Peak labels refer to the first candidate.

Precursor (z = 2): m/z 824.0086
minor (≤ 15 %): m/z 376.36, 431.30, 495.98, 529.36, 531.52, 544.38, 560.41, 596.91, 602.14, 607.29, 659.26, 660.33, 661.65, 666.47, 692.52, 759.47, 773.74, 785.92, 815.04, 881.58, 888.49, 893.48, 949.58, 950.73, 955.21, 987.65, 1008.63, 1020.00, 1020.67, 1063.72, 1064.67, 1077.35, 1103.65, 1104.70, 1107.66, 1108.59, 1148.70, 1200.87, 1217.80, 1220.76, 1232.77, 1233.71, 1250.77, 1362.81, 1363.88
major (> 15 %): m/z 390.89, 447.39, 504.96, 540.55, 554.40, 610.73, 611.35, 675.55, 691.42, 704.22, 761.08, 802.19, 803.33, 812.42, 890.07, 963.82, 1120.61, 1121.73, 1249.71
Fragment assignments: y1 +K(tmt) 376.36, y2 +A 447.39, y3 +L 560.41, y6 +QTV 888.49, y7 +V 987.65, y9 +TE 1217.80, b3 +(tmt)-SLT 531.52, b4 +E 660.33, b5 +V 759.47, precursor-18^2 815.04
Potential peptides:
1. (tmt)-SLTEVQTVLAK(tmt) (90%)
Modifications: a TMT 6/10/11-plex tag on the N-terminus and a TMT 6/10/11-plex tag on K11
Intensity explained: 9%
Bonds covered: 7 of 10
Taxon: Paratrimastix pyriformis
Observed mass: 1646.003 Da

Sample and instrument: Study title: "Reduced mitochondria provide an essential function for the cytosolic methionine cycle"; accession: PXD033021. Organism(s): Paratrimastix pyriformis. Conditions of this sample: material: cells; tmt channels: differential centrifugation subcellular fractions (LOPIT). Protein digestion was performed with trypsin. Precursors were fragmented using CID; instrument: Orbitrap Fusion. Fragments were measured at unit resolution, so match them within 0.5 m/z.